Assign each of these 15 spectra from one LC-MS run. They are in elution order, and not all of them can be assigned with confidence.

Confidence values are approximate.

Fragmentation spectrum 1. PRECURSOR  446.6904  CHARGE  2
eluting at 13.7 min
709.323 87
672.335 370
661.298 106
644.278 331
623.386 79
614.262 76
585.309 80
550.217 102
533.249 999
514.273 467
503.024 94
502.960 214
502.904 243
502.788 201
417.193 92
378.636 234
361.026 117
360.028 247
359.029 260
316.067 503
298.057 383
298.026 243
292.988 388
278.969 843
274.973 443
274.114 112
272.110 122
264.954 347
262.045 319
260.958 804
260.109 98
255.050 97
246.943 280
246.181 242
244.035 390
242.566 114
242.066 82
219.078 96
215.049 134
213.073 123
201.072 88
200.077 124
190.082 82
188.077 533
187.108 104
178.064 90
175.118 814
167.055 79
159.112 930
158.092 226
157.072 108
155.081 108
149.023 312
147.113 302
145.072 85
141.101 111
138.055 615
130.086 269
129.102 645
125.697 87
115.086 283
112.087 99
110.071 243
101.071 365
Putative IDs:
  AC(cam)QPTC(cam)R [possible, 55%]
  other [possible, 45%]
Measured neutral mass: 891.366 Da
What each peak is: 101.07: imm(Q), 112.09: imm(R-NH3), 158.09: y1-NH3, 175.12: y1, 533.25: y4, 644.28: y5-NH3, 661.30: y5

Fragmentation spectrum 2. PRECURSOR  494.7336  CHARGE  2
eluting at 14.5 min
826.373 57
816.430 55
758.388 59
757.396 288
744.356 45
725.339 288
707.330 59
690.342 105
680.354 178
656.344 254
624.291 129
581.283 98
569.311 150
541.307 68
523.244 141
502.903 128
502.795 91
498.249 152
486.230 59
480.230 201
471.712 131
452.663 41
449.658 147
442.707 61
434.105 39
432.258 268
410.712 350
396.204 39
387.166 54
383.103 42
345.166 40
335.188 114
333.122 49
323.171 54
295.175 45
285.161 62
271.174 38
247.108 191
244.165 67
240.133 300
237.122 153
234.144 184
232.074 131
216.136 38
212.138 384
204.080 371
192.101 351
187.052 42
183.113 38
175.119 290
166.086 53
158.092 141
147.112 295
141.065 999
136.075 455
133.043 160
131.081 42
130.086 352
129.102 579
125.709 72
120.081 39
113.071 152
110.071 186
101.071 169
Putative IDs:
  C(cam)ATSHGSLR [confident, 98%]
Calculated monoisotopic mass: 987.4556 Da | Precursor mass error: -3.0 ppm | Intensity explained: 23% | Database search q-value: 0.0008 | Measured neutral mass: 987.453 Da
What each peak is: 110.07: imm(H), 133.04: a1, 158.09: y1-NH3, 175.12: y1, 204.08: a2, 232.07: b2, 271.17: y2-NH3, 285.16: y5^2+, 333.12: b3, 432.26: y4, 569.31: y5, 656.34: y6, 757.40: y7

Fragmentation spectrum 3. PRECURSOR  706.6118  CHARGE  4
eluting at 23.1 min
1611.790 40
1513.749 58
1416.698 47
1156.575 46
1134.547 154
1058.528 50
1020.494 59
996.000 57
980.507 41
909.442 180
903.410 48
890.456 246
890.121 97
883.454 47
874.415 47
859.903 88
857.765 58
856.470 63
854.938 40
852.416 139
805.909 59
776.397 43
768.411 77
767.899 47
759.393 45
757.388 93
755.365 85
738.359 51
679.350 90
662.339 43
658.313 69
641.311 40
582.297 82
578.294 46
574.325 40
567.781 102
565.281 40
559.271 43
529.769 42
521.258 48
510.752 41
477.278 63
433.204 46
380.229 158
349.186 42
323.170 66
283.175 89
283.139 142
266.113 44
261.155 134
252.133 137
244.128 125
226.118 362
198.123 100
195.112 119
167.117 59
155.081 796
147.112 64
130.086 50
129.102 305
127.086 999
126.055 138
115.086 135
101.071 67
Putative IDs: unassigned
Measured neutral mass: 2822.418 Da

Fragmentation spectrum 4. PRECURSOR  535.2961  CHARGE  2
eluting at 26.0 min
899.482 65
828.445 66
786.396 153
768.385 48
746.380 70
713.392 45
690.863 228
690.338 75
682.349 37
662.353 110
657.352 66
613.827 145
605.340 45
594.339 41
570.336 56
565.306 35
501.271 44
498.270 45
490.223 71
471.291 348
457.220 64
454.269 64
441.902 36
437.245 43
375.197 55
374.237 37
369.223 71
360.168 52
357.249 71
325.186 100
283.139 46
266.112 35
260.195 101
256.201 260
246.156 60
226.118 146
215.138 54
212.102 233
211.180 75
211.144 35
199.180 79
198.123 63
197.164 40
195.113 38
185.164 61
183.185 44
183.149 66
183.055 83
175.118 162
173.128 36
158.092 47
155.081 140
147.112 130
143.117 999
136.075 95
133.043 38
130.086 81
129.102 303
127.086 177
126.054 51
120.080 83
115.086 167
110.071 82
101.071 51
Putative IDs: none found
Measured neutral mass: 1068.578 Da

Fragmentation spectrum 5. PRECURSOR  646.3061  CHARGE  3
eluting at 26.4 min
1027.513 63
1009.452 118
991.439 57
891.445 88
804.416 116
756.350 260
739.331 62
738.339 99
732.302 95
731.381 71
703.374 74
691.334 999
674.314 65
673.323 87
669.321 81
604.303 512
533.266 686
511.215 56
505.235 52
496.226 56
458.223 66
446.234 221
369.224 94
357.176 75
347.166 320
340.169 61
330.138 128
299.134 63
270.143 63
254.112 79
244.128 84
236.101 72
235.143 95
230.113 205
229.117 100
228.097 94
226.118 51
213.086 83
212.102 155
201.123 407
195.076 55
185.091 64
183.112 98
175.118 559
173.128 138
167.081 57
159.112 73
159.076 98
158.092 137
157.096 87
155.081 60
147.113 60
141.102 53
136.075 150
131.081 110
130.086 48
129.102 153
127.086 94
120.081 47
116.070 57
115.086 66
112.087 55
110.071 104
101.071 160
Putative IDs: unassigned
Measured neutral mass: 1935.896 Da

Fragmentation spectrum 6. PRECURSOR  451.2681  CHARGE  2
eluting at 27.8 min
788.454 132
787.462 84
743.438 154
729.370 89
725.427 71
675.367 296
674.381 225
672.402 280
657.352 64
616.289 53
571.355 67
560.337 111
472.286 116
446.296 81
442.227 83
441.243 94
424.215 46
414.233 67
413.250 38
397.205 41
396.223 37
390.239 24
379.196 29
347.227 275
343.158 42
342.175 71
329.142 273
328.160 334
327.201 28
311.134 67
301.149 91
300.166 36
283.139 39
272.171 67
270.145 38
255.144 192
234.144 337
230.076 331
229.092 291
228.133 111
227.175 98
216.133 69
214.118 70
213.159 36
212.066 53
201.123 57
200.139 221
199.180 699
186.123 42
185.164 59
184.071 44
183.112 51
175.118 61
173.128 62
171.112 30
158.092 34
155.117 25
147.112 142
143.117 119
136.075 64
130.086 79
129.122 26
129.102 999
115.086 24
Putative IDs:
  LLN(deam)NVISK [probable, 95%]
Calculated monoisotopic mass: 900.5280 Da | Precursor mass error: -7.1 ppm | Intensity explained: 48% | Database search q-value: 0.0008 | Measured neutral mass: 900.522 Da
What each peak is: 129.10: y1-H2O, 130.09: y1-NH3, 147.11: y1, 199.18: a2, 216.13: y2-H2O, 227.18: b2, 234.14: y2, 327.20: int. NVI, 329.14: int. N(deam)NV, 343.16: int. LN(deam)N, 347.23: y3, 414.23: int. NVIS, 442.23: int. LN(deam)NV, 446.30: y4, 560.34: y5, 657.35: y6-H2O, 675.37: y6, 788.45: y7

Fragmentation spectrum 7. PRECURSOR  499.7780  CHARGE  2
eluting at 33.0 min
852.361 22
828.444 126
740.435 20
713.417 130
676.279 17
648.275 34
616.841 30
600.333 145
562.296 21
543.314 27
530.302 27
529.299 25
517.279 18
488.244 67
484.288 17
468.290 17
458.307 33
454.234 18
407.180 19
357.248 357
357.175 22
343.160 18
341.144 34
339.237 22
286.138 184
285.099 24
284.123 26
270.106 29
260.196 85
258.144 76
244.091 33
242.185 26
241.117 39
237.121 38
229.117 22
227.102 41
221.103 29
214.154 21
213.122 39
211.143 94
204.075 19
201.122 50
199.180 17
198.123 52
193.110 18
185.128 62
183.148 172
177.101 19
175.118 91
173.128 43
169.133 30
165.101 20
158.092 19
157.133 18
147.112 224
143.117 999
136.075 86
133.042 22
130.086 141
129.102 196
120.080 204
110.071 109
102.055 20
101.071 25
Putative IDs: unknown
Measured neutral mass: 997.541 Da

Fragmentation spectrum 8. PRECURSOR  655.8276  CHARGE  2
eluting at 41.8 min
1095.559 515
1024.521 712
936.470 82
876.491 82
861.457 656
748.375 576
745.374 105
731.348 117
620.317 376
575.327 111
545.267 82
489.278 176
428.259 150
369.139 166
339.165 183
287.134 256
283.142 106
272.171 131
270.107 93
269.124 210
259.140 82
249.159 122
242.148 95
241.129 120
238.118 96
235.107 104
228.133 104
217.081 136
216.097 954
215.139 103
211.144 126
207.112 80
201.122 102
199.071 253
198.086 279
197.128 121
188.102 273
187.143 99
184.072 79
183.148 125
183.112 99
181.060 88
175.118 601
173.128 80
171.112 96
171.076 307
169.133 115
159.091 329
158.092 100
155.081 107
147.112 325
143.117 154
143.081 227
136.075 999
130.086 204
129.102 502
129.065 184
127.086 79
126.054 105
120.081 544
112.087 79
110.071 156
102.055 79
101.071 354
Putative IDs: unknown
Measured neutral mass: 1309.641 Da

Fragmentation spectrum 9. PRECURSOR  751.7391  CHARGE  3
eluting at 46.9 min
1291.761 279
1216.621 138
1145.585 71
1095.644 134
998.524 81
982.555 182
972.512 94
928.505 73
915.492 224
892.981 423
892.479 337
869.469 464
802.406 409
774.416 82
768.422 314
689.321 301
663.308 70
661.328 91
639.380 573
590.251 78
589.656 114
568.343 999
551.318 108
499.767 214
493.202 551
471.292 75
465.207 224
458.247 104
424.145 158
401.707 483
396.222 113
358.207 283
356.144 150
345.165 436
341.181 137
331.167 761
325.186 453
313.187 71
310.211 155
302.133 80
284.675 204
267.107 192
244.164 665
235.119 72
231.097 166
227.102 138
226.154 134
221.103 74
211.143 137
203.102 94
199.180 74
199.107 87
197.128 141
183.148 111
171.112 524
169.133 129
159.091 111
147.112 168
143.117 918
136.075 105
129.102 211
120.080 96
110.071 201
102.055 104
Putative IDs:
  KPSNSFYNHMHITKLLPPK picked at isotope +1 [unlikely, 30%]
  other [likely, 70%]
Measured neutral mass: 2252.195 Da (M+1 peak)
What each peak is: 110.07: imm(H), 120.08: imm(F), 129.10: y1-H2O, 136.08: imm(Y), 147.11: y1, 171.11: y3^2+, 226.15: b2, 244.16: y2, 313.19: b3, 331.17: b6^2+, 661.33: b6

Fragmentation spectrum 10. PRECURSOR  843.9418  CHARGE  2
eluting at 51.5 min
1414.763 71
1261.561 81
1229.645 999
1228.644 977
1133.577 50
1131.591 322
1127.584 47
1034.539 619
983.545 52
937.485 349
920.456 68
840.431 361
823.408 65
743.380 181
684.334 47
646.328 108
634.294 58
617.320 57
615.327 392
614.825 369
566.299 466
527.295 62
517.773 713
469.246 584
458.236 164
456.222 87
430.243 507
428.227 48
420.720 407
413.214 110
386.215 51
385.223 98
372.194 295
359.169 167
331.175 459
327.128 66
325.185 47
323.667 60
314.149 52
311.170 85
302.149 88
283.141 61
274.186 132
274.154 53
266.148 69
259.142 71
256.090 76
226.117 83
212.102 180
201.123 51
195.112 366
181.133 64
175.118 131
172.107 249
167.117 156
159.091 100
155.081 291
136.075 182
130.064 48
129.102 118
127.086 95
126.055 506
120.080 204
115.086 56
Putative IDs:
  ARFGQGSGPIVLDDVR [unlikely, 35%]
  other [likely, 65%]
Measured neutral mass: 1685.869 Da
What each peak is: 120.08: imm(F), 175.12: y1, 274.19: y2, 372.19: y3-NH3, 617.32: b6, 983.55: y9, 1127.58: y11

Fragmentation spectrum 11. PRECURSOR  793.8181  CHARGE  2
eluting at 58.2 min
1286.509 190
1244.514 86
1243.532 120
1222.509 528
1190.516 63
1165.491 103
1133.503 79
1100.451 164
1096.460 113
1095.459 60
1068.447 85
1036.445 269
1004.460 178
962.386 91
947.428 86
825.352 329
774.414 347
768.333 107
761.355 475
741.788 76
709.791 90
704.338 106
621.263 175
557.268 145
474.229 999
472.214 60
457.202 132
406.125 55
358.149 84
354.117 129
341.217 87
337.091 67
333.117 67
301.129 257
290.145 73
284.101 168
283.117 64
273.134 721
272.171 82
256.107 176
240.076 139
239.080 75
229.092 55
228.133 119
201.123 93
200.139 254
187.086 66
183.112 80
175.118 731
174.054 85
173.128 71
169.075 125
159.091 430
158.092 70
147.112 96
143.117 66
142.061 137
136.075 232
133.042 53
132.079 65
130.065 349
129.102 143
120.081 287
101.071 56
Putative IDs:
  NWGEGW(diox)GFM(ox)PSDR [probable, 85%]
  other [unlikely, 15%]
Calculated monoisotopic mass: 1585.6256 Da | Precursor mass error: -2.5 ppm | Intensity explained: 60% | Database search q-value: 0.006 | Measured neutral mass: 1585.622 Da
What each peak is: 120.08: imm(F), 158.09: y1-NH3, 159.09: imm(W), 175.12: y1, 273.13: a2, 283.12: b2-H2O, 284.10: b2-NH3, 290.15: y2, 301.13: b2, 333.12: int. GW(diox)G, 358.15: b3, 457.20: y4-NH3, 474.23: y4, 557.27: y5-CH4SO, 621.26: y5, 704.34: y6-CH4SO, 761.36: y7-CH4SO, 768.33: y6, 825.35: y7, 1036.45: y9-CH4SO, 1100.45: y9, 1165.49: y10-CH4SO, 1222.51: y11-CH4SO, 1286.51: y11

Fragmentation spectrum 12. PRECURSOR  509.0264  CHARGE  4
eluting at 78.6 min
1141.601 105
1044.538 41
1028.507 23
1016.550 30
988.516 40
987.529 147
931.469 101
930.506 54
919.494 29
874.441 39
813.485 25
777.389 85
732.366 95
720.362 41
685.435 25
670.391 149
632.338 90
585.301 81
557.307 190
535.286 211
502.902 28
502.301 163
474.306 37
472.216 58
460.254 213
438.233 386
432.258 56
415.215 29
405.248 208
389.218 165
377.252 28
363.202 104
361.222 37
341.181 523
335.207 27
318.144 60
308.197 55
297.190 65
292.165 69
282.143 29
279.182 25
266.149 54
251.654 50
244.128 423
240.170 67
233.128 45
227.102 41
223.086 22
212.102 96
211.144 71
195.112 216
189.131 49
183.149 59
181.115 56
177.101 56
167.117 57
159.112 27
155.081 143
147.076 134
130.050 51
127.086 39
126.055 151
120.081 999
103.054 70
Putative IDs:
  IPPPPPAPYGPGIFPPPPPQ [confident, 99%]
Calculated monoisotopic mass: 2032.0822 Da | Precursor mass error: -2.8 ppm | Intensity explained: 79% | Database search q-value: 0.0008 | Measured neutral mass: 2032.076 Da
What each peak is: 120.08: imm(F), 127.09: int. GP-CO, 130.05: y1-NH3, 147.08: y1, 155.08: int. GP, 167.12: int. PP-CO, 183.15: a2, 195.11: int. PP, 211.14: b2, 212.10: int. GPG, 227.10: y2-NH3, 244.13: y2, 266.15: int. PPA, 292.17: int. PPP, 308.20: b3, 318.14: int. PYG, 341.18: y3, 363.20: int. PPPA, 377.25: a4, 389.22: int. PPPP, 405.25: b4, 438.23: y4, 460.25: int. PPPPA, 472.22: int. PYGPG, 474.31: a5, 502.30: b5, 535.29: y5, 557.31: int. PPPPPA, 585.30: int. PYGPGI, 632.34: y6, 670.39: b7, 930.51: b9, 987.53: b10, 1141.60: b12

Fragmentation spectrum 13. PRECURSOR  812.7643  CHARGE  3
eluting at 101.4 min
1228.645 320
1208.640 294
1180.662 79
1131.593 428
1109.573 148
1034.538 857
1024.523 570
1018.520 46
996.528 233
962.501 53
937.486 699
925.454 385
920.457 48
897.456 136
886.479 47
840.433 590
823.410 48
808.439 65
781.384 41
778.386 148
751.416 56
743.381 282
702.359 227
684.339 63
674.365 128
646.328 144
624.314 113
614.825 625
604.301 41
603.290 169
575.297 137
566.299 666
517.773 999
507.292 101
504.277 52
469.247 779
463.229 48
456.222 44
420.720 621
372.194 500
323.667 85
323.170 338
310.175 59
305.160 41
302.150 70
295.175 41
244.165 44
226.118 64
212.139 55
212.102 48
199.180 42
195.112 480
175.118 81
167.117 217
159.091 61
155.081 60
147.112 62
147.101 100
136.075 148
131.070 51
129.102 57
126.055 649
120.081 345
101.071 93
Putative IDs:
  LAPPQPFGPGFVPPPPPPPYGPGR [confident, 99%]
Calculated monoisotopic mass: 2435.2790 Da | Precursor mass error: -3.3 ppm | Intensity explained: 75% | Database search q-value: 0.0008 | Measured neutral mass: 2435.271 Da
What each peak is: 101.07: imm(Q), 120.08: imm(F), 136.08: imm(Y), 155.08: int. GP, 167.12: b2-H2O, 175.12: y1, 195.11: int. PP, 212.10: int. GPG, 226.12: int. PQ, 302.15: int. PFG, 323.17: int. PPQ, 323.67: y6^2+, 372.19: y7^2+, 420.72: y8^2+, 456.22: int. PFGPG, 469.25: y9^2+, 507.29: b5, 517.77: y10^2+, 566.30: y11^2+, 603.29: int. PFGPGF, 614.83: y12^2+, 624.31: int. PPQPFG, 646.33: y6, 743.38: y7, 751.42: b7, 808.44: b8, 823.41: y8-NH3, 840.43: y8, 920.46: y9-NH3, 937.49: y9, 962.50: b10, 1034.54: y10, 1109.57: b11, 1131.59: y11, 1208.64: b12, 1228.65: y12

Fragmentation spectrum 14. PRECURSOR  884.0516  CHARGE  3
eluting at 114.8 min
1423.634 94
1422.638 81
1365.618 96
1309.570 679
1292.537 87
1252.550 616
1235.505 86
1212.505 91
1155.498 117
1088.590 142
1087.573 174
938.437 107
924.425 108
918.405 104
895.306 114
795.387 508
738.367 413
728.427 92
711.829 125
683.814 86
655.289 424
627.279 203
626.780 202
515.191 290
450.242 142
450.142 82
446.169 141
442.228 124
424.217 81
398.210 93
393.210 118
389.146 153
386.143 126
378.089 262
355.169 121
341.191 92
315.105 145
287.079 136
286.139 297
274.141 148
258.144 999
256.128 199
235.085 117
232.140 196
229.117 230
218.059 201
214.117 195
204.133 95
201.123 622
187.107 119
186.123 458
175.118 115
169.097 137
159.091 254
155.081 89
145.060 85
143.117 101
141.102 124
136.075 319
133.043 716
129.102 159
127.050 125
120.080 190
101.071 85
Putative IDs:
  DLC(cam)GC(cam)YSVSSVLPGC(cam)AEPWNH(cam)GK [possible, 55%]
  DLC(cam)GC(cam)YSVSSVLPGC(cam)AE(cam)PWNHGK [unlikely, 20%]
  other [unlikely, 25%]
Positional isomers that this scan does not fully resolve.
Measured neutral mass: 2649.133 Da
What each peak is (first sequence): 129.10: y1-H2O, 133.04: imm(C(cam)), 136.08: imm(Y), 159.09: imm(W), 186.12: y2-H2O, 187.11: y2-NH3, 201.12: a2, 204.13: y2, 229.12: b2, 256.13: int. SVS-H2O, 274.14: int. SVS, 378.09: int. C(cam)GC(cam), 389.15: b3, 398.21: y3, 446.17: b4, 515.19: int. PGC(cam)AE, 655.29: y11^2+, 711.83: y12^2+, 795.39: y6, 924.43: y7, 1155.50: y9, 1212.51: y10, 1292.54: y11-NH3, 1309.57: y11, 1422.64: y12, 1423.63: y12 iso1

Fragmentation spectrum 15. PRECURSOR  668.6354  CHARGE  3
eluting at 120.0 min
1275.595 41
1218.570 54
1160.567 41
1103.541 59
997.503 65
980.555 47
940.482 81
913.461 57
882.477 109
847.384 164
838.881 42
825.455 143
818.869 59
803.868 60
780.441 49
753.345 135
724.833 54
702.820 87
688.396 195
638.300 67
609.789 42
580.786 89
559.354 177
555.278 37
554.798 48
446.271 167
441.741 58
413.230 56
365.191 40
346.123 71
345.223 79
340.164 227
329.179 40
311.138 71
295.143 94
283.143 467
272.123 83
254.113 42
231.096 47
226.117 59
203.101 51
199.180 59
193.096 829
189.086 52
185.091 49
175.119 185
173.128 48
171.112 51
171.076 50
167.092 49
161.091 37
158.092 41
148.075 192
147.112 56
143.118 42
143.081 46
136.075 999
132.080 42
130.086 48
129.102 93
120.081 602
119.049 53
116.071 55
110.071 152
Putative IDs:
  YFSTTEDYDH(cam)EITGLR [possible, 55%]
  YFSTTEDYD(cam)HEITGLR [unlikely, 15%]
  other [unlikely, 30%]
Positional isomers that this scan does not fully resolve.
Measured neutral mass: 2002.884 Da
What each peak is (first sequence): 110.07: imm(H), 120.08: imm(F), 136.08: imm(Y), 143.12: int. GL-CO, 158.09: y1-NH3, 161.09: int. ST-CO, 171.08: int. ST-H2O, 171.11: int. GL, 175.12: y1, 185.09: int. TT-H2O, 189.09: int. ST, 203.10: int. TT, 231.10: int. TE, 283.14: a2, 311.14: b2, 345.22: y3, 346.12: int. TED, 441.74: y7^2+, 446.27: y4, 559.35: y5, 580.79: y9^2+, 638.30: y10^2+, 688.40: y6, 702.82: y11^2+, 753.35: y12^2+, 803.87: y13^2+, 847.38: y14^2+, 882.48: y7, 997.50: y8, 1160.57: y9, 1275.60: y10

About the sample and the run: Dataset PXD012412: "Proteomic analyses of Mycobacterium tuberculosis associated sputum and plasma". The study covers Mycobacterium tuberculosis and Homo sapiens. Proteomic survey of sputum and blood plasma from people with active tuberculosis, latent tuberculosis and healthy individuals, aiming to find biomarkers that distinguish infection outcomes. Recorded for this sample: extract: FASP tryptic digest. Enzymatic digestion was performed using trypsin. The instrument was Q Exactive, and the fragmentation method was HCD.